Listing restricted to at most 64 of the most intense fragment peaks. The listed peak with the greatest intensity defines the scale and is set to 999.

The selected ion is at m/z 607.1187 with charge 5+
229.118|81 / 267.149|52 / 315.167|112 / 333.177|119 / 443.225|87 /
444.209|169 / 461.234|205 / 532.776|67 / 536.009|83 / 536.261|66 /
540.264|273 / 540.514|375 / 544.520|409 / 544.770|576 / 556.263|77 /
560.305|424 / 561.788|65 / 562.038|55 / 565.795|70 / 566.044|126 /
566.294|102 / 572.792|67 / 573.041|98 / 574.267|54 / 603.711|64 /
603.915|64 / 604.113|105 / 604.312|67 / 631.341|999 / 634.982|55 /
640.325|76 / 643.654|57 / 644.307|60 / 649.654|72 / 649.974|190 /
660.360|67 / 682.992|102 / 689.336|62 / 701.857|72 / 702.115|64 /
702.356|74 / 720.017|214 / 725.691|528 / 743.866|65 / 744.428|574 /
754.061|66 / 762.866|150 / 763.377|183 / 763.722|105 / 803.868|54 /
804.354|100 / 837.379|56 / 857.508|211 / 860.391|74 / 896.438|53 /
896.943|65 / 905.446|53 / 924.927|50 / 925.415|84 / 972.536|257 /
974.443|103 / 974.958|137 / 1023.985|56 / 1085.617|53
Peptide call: KVVEINHEDLGHDHVSHLDILAVQEGK
Assignment confidence: good, 90%
Mods: none; Calculated monoisotopic mass: 3030.5523 Da; Bond coverage: 11 of 26; From protein: Zinc transporter ZIP10 (SLC39A10, Q9ULF5); Species: Homo sapiens; Stretches of unproven order: K1-D9, L10-D13, H14-S16, E25-K27
Marked peaks: 333.177 (y3), 461.234 (y4), 560.305 (y5), 631.341 (y6), 744.428 (y7), 857.508 (y8), 972.536 (y9), 1085.617 (y10), 532.776 (b9++), 743.866 (b13++), 905.446 (b16++), 649.654 (b17+++), 725.691 (b19+++), 763.377 (b20+++), 315.167 (y3-H2O), 443.225 (y4-H2O), 444.209 (y4-NH3), 896.438 (b16-H2O++), 896.943 (b16-NH3++), 603.711 (p-NH3^5), 229.118 (VE internal), 603.915 (p-NH3^5 iso1), 604.113 (p-NH3^5 iso2), 604.312 (p-NH3^5 iso3)

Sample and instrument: The biological source of the sample is Homo sapiens. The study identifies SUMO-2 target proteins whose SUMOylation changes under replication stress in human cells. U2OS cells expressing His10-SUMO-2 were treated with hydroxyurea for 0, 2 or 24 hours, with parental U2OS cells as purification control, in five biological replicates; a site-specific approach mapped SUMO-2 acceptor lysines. Experimental condition: strain: U2OS; treatment: hydroxyurea; time: 2 h; extract: His10-SUMO-2 conjugate purification (denaturing). Digestion protease: trypsin. Fragmentation: HCD.